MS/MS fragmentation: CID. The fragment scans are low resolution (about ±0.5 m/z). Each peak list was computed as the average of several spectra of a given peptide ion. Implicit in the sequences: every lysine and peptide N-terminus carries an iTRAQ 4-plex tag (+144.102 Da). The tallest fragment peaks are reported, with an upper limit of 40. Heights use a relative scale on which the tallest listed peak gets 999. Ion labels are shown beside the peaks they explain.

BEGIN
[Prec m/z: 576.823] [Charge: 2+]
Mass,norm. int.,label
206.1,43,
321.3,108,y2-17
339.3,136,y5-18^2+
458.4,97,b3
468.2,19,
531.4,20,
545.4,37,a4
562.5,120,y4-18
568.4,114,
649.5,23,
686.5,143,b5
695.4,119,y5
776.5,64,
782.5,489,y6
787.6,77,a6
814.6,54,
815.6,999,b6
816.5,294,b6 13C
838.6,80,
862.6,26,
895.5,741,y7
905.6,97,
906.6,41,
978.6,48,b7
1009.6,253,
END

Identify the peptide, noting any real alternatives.
LLSDLEYR
Est. probability: 99%